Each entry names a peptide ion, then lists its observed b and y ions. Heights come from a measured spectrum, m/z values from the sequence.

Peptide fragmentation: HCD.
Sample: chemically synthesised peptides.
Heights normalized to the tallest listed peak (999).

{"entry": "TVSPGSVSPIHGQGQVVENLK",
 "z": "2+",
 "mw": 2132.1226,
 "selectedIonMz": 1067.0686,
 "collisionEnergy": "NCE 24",
 "mass": [1759.897,1630.855,1531.786,1505.807,1418.775,1247.638,1208.638,1071.579,1062.558,994.016,967.010,937.474,925.499,923.495,886.499,802.941,753.407,715.362,709.891,628.330,602.351,503.282,374.240,288.155,260.197,201.123,147.113],
 "i": [69,72,68,161,205,57,116,185,124,198,665,70,42,999,42,29,66,76,34,60,56,121,93,39,26,46,28],
 "ion": ["b18","b17","b16","y14","y13","b13","y11","y10","b11","b20 2+","y19 2+","b19 2+","b10","y18 2+","y8","y15 2+","y14 2+","b8","y13 2+","b7","y5","y4","y3","b3","y2","b2","y1"]}

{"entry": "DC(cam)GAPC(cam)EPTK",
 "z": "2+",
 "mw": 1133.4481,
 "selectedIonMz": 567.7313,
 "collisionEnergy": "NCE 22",
 "mass": [988.350,887.302,859.398,802.376,790.249,731.339,661.207,634.286,510.218,501.176,474.256,430.203,404.123,401.692,366.173,345.213,333.086,276.065,248.160,147.113],
 "i": [5,1,404,61,25,999,6,15,58,8,14,3,527,4,27,65,296,318,3,11],
 "ion": ["b9","b8","y8","y7","b7","y6","b6","y5","y9 2+","b5","y4","y8 2+","b4","y7 2+","y6 2+","y3","b3","b2","y2","y1"]}

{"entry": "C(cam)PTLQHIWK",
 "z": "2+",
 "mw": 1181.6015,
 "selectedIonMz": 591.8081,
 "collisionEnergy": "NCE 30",
 "mass": [925.525,850.424,824.478,711.394,511.793,359.138,333.192,147.113],
 "i": [421,171,143,155,547,158,614,999],
 "ion": ["y7","b7","y6","y5","y8 2+","b3","y2","y1"]}

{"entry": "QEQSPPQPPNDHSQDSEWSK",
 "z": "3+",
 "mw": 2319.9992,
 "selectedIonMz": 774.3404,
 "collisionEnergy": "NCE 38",
 "mass": [1526.651,1429.598,1103.475,966.416,924.911,763.829,751.326,715.303,636.299,552.241,420.224,386.167,258.108,234.145,147.113],
 "i": [175,65,234,228,291,999,78,370,213,83,369,156,368,414,302],
 "ion": ["y13","y12","y9","y8","y16 2+","y13 2+","y6","y12 2+","y5","y9 2+","y3","b3","b2","y2","y1"]}

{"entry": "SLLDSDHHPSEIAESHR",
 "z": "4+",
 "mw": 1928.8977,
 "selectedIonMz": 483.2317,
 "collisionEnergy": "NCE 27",
 "mass": [1162.560,1025.501,928.448,841.416,809.871,808.856,768.352,766.355,751.343,712.374,707.827,701.833,666.315,650.313,614.962,609.773,599.290,581.784,577.268,540.250,539.573,528.253,513.254,501.231,464.728,433.878,429.234,421.212,399.210,356.690,342.505,314.207,312.178,300.148,264.630,201.123,200.109,175.119,156.593],
 "i": [6,40,12,28,43,112,5,5,104,50,17,28,60,51,31,69,182,32,999,135,367,140,166,99,6,34,5,6,98,25,22,14,17,35,11,279,29,32,7],
 "ion": ["y10","y9","y8","y7","b15 2+","y14 2+","b7","b14 2+","y13 2+","y6","y12 2+","b13 2+","b12 2+","y11 2+","y16 3+","b11 2+","y5","y10 2+","y15 3+","b15 3+","y14 3+","y4","y9 2+","y13 3+","y8 2+","y11 3+","b4","y7 2+","y3","y6 2+","y9 3+","b3","y2","y5 2+","y4 2+","b2","y3 2+","y1","y2 2+"]}

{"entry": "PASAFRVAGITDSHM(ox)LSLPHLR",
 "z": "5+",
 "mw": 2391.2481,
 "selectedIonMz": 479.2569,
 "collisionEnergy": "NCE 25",
 "mass": [879.436,742.060,722.431,713.049,711.862,689.370,661.338,640.348,603.824,593.814,588.314,586.626,560.308,557.615,555.291,536.301,522.315,519.921,491.779,485.777,474.910,470.909,429.235,425.262,418.261,402.885,373.875,288.203,261.661,256.129,175.119,169.097],
 "i": [50,129,69,173,97,176,112,63,58,437,55,197,50,42,43,52,630,78,129,82,89,78,58,223,112,999,88,147,484,40,50,244],
 "ion": ["b17 2+","y20 3+","y6","y19 3+","y12 2+","y18 3+","y11 2+","y17 3+","y10 2+","b12 2+","y16 3+","b17 3+","y9 2+","b16 3+","y15 3+","b11 2+","y4","b15 3+","y8 2+","b10 2+","y12 3+","b14 3+","b9 2+","y3","y7 2+","y10 3+","y9 3+","y2","y4 2+","b3","y1","b2"]}

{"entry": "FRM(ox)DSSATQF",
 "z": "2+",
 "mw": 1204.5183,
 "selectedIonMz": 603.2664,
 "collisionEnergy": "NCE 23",
 "mass": [1040.447,912.388,811.340,740.303,653.271,566.239,553.262,520.727,466.230,456.698,451.212,406.174,395.193,304.177,294.145,166.086],
 "i": [328,940,840,219,95,62,35,999,77,346,22,105,200,39,424,256],
 "ion": ["b9","b8","b7","b6","b5","b4","y5","b9 2+","y4","b8 2+","b3","b7 2+","y3","b2","y2","y1"]}

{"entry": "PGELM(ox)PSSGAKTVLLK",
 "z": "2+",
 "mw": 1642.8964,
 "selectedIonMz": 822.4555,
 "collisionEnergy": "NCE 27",
 "mass": [1497.798,1384.714,1360.787,1271.630,1247.703,1172.562,1100.667,1071.514,1003.615,943.419,916.583,829.551,815.360,773.929,772.529,749.403,745.418,728.328,701.492,692.861,680.897,641.296,636.319,624.355,586.784,573.397,550.837,544.244,472.349,397.208,373.281,284.124,260.197,155.081,147.113],
 "i": [22,69,33,64,137,17,999,37,33,52,52,57,42,56,22,109,38,31,24,54,85,25,33,97,39,48,44,592,42,229,99,298,140,47,75],
 "ion": ["b15","b14","y13","b13","y12","b12","y11","b11","y10","b10","y9","y8","b8","y15 2+","y7","b15 2+","y14 2+","b7","y6","b14 2+","y13 2+","b6","b13 2+","y12 2+","b12 2+","y5","y11 2+","b5","y4","b4","y3","b3","y2","b2","y1"]}

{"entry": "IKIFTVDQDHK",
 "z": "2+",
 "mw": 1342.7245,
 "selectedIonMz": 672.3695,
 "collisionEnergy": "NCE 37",
 "mass": [1102.553,989.469,842.400,741.353,642.284,527.257,399.199,355.270,284.172,242.186,147.113],
 "i": [750,999,546,280,341,150,98,505,788,669,929],
 "ion": ["y9","y8","y7","y6","y5","y4","y3","b3","y2","b2","y1"]}

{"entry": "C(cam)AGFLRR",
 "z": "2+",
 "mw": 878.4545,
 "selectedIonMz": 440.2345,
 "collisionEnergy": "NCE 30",
 "mass": [719.431,705.350,648.394,591.373,549.249,444.304,436.165,360.219,353.179,331.220,324.701,296.190,289.096,232.075,175.119],
 "i": [108,356,314,64,36,89,81,159,20,39,140,57,356,459,999],
 "ion": ["y6","b6","y5","y4","b5","y3","b4","y6 2+","b6 2+","y2","y5 2+","y4 2+","b3","b2","y1"]}

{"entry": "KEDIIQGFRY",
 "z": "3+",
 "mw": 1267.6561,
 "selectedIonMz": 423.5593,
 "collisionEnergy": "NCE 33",
 "mass": [783.415,670.331,599.340,542.272,486.256,485.251,373.172,338.182,258.145,243.129,182.081],
 "i": [11,733,206,999,861,128,227,108,203,25,91],
 "ion": ["y6","y5","b5","y4","b4","y3","b3","y2","b2","y3 2+","y1"]}

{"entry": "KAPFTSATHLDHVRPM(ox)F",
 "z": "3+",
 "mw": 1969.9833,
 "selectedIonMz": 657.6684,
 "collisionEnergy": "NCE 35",
 "mass": [1268.620,1167.573,1030.514,921.951,917.430,886.433,837.906,804.425,802.403,764.372,713.848,703.377,703.365,670.332,665.344,634.814,585.301,584.290,566.276,515.761,410.174,401.705,313.122,200.139,166.086],
 "i": [76,174,237,234,420,653,635,116,558,999,386,63,63,181,250,191,241,299,325,62,310,121,54,338,681],
 "ion": ["y10","y9","y8","y16 2+","y7","y15 2+","y14 2+","b8","y6","y13 2+","y12 2+","b7","b13 2+","y11 2+","y5","y10 2+","b11 2+","y9 2+","y4","y8 2+","y3","y6 2+","y2","b2","y1"]}

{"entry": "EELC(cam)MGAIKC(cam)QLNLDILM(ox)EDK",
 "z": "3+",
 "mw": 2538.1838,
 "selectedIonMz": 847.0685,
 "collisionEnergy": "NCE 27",
 "mass": [1141.057,1106.540,1084.515,1004.499,938.979,910.468,879.413,874.950,818.408,651.302,391.182,262.140,259.092,147.113],
 "i": [296,569,449,813,999,261,583,208,570,267,226,171,507,144],
 "ion": ["y19 2+","y9","y18 2+","y17 2+","y16 2+","y15 2+","y7","y14 2+","y13 2+","y5","y3","y2","b2","y1"]}

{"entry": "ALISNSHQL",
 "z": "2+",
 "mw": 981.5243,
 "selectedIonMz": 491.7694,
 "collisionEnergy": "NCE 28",
 "mass": [798.410,685.326,598.294,484.251,456.251,426.222,399.709,397.219,298.213,185.128,132.102],
 "i": [754,999,144,83,36,33,136,65,58,442,62],
 "ion": ["y7","y6","y5","y4","y8 2+","b8 2+","y7 2+","y3","b3","b2","y1"]}